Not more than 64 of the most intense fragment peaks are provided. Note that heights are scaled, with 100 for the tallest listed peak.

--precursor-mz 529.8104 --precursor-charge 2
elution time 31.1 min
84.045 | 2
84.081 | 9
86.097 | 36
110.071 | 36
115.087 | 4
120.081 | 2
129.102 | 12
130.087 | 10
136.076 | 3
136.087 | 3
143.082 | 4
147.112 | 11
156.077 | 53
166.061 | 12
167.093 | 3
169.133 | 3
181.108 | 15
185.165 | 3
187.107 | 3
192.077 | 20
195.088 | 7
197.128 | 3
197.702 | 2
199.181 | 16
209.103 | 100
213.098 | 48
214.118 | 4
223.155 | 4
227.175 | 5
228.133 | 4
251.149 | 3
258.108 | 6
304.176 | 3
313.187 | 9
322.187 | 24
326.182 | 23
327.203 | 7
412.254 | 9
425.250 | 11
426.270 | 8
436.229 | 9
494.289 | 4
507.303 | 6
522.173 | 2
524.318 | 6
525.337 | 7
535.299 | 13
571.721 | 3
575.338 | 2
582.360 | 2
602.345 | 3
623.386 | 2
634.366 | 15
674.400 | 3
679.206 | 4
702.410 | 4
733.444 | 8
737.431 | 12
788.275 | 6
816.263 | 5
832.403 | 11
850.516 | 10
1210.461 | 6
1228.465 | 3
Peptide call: AHINVVVIGH (prob. 99%)
Mods: none | Formula: C48H79N15O12 | Theoretical neutral mass: 1057.6033 Da | Mass error: +2.8 ppm | Bonds covered: 9 of 9 | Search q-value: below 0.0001 | Protein's organism: Sordaria macrospora | Precursor neutral mass: 1057.606 Da | Specificity: one end was not made by the enzyme | Order not shown by the fragments: none
Peak identities:
immonium L/I: 86.097
immonium H: 110.071
y1+: 156.077
a2+: 181.108
y2-H2O+: 195.088
b2+: 209.103
y2+: 213.098
int(NV): 214.118
int(HI-CO): 223.155
int(IN): 228.133
int(HI): 251.149
b3-H2O+: 304.176
int(NVV): 313.187
b3+: 322.187
y3+: 326.182
int(INV): 327.203
int(NVVV): 412.254
y4+: 425.250
int(INVV): 426.270
b4+: 436.229
y9++: 494.289
a5+: 507.303
y5+: 524.318
b5+: 535.299
y6+: 623.386
b6+: 634.366
y7+: 737.431
y8+: 850.516

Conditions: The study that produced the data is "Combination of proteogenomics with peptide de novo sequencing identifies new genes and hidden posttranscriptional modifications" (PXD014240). The specimen is from Sordaria macrospora. Proteogenomics study refining the genome annotation of the model fungus Sordaria macrospora by combining database searches, six-frame translation and de novo peptide sequencing. Wild-type mycelium was grown in different media (BMM, CM, SWG) and for different times (2 to 7 days) to cover developmental and physiological states, including detection of A-to-I RNA editing events. Conditions of this sample: strain: R19027 (wild type); genotype: wild type; genome: PRJNA391581; material: mycelium; time: 7 days; medium: BMM liquid medium; method: trypsin digestion, pH 8. The digest was prepared with trypsin.